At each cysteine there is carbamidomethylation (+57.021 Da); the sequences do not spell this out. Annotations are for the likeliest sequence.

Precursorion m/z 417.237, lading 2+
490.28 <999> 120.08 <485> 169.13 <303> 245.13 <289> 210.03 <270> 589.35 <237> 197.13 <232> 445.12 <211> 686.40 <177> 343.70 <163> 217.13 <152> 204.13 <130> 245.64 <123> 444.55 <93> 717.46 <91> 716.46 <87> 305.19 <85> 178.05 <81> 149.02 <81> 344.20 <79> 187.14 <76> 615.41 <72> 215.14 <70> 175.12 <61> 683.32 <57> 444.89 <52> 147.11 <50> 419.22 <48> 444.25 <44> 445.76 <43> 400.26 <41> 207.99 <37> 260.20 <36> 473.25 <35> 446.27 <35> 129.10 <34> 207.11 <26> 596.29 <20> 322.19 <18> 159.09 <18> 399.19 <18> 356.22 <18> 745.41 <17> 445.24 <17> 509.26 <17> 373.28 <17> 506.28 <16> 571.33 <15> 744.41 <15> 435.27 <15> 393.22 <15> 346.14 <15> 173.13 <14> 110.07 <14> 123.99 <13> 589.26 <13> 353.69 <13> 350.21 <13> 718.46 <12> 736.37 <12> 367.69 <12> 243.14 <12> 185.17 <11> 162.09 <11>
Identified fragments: immonium F at 120.08; int. PV-CO at 169.13; y1 at 175.12; int. PV at 197.13; a2 at 217.13; b2 at 245.13; y4++ at 245.64; y2 at 322.19; y6++ at 343.70; b3 at 344.20; y3 at 393.22; y4-NH3 at 473.25; y4 at 490.28; y5 at 589.35; y6 at 686.40
Putative peptide: FPVPAFR (confidence 99%)
Chemical formula: C42H60N10O8
Monoisotopic mass: 832.4596 Da
Intensity explained: 60%
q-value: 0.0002
From protein: Rab-like protein 6 (Rabl6, A6JT87)
Location: 617-623
Taxon: Rattus norvegicus

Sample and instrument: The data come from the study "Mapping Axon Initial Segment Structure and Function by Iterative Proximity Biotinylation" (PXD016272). The sample material stems from Rattus norvegicus. Recorded for this sample: strain: Sprague-Dawley; material: primary hippocampal neurons; extract: streptavidin pull-down of biotinylated proteins. The protease here was trypsin. The data were collected using HCD fragmentation.